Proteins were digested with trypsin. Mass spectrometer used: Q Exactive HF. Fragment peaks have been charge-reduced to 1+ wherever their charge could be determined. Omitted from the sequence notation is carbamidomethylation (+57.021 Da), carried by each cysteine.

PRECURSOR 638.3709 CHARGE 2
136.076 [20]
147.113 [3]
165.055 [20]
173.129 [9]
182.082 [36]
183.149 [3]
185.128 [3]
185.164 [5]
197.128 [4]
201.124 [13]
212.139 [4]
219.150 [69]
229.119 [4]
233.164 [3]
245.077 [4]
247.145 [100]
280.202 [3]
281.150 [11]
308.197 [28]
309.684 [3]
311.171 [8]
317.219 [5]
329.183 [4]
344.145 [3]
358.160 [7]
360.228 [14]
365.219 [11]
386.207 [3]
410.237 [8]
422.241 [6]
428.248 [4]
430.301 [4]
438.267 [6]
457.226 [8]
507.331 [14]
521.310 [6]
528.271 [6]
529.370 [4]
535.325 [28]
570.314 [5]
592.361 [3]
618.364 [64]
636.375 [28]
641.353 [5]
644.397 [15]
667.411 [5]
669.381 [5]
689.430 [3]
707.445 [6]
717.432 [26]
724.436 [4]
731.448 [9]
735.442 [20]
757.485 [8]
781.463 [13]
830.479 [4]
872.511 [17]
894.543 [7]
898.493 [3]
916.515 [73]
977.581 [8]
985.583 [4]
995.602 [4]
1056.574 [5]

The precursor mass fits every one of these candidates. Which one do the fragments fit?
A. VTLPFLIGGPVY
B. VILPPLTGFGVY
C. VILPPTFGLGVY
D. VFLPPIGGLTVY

Option D.

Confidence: almost certain, 99%
Annotation: 182.082 (y1), 281.150 (y2), 916.515 (y9), 247.145 (b2), 360.228 (b3), 667.411 (b6), 724.436 (b7), 781.463 (b8), 894.543 (b9), 995.602 (b10), 898.493 (y9-18), 977.581 (b10-18), 219.150 (a2), 173.129 (int. TV-28), 201.124 (int. TV), 308.197 (int. LPP), 329.183 (int. GGLT), 365.219 (int. PPIG), 422.241 (int. PPIGG), 535.325 (int. PPIGGL), 136.076 (imm(Y))